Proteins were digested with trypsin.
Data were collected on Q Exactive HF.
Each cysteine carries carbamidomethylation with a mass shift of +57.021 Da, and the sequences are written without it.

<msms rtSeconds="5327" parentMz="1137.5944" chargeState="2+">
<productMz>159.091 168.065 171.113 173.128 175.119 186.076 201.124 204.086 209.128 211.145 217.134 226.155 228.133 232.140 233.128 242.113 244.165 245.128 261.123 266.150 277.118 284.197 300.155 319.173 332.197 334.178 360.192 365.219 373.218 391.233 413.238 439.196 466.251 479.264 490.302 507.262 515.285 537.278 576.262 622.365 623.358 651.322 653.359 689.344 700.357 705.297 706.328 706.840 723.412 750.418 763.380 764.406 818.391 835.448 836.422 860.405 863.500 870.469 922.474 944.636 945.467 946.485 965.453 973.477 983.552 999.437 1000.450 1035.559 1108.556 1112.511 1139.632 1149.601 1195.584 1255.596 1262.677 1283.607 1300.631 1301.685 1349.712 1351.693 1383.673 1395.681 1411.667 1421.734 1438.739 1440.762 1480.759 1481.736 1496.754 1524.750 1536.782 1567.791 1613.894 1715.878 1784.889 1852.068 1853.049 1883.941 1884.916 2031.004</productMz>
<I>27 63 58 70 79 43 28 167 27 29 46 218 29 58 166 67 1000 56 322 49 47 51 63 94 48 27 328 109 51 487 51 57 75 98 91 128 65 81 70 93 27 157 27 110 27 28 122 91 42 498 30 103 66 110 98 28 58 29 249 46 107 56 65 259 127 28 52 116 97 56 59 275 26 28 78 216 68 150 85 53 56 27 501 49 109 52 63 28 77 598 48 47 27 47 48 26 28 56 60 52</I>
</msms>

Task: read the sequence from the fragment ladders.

The precursor appears at m/z 1137.5944 with charge 2+; its neutral mass is 2273.174 Da.

y series, reading in from the C-terminus, initial value water plus a proton (19.018):
y2 244.165: +225.147 = a gap, perhaps K + P
y3 391.233: +147.068 = F
y4 490.302: +99.069 = V
y5 653.359: +163.057 = Y
y6 750.418: +97.059 = P
y7 863.500: +113.082 = L/I
y? 1301.685: +438.185 = a gap (residues unknown)
y? 1438.739: +137.054 = H
y? 1567.791: +129.052 = E
Between the last y ion and the whole peptide (MH+): 706.39 = a gap (residues unknown)

b ladder from the N-terminus, baseline proton = 1.007:
b2 171.113: +170.106 = a gap, perhaps A + V, or G + L/I
b3 284.197: +113.084 = L/I
b4 413.238: +129.041 = E
b? 836.422: +423.184 = a gap (residues unknown)
b? 973.477: +137.055 = H
b? 1283.607: +310.130 = a gap, perhaps F + Y
b? 1411.667: +128.060 = Q
b? 1524.750: +113.083 = L/I
b? 1883.941: +359.191 = a gap (residues unknown)
b? 2031.004: +147.063 = F
Whole peptide (MH+, less water) minus the last b ion: 225.17 = a gap, perhaps K + P

Given the precursor mass, the b ion at 413.238 and the y ion at 1567.791 break bonds that are 294.16 apart: a gap (residues unknown)

Partial sequence: [gap 170.106]LE[gap 294.16]EH[gap 310.130]QLPYVF[gap 225.147]. Mass does not tell L from I, so L stands for either.

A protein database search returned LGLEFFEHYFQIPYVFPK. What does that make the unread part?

170.106: LG, 170.106 by calculation
294.16: FF, 294.137 by calculation
310.130: YF, 310.132 by calculation
225.147: PK, 225.148 by calculation
The peptide's calculated mass is 2273.156 Da.

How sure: strong
Matched peaks:
m/z 244.165: y2 +PK
m/z 391.233: y3 +F
m/z 490.302: y4 +V
m/z 653.359: y5 +Y
m/z 750.418: y6 +P
m/z 863.500: y7 +I
m/z 1301.685: y10 +YFQ
m/z 1438.739: y11 +H
m/z 1567.791: y12 +E
m/z 171.113: b2 +LG
m/z 284.197: b3 +L
m/z 413.238: b4 +E
m/z 836.422: b7 +FFE
m/z 973.477: b8 +H
m/z 1283.607: b10 +YF
m/z 1411.667: b11 +Q
m/z 1524.750: b12 +I
m/z 1883.941: b15 +PYV
m/z 2031.004: b16 +F
m/z 226.155: y2-H2O
m/z 1421.734: y11-NH3
m/z 1383.673: a11
m/z 1496.754: a12
m/z 211.145: internal IP
m/z 217.134: internal FP-CO
m/z 233.128: internal PY-CO
m/z 245.128: internal FP
m/z 261.123: internal PY
m/z 277.118: internal EF
m/z 300.155: internal GLE
m/z 360.192: internal PYV
m/z 439.196: internal YFQ
m/z 507.262: internal PYVF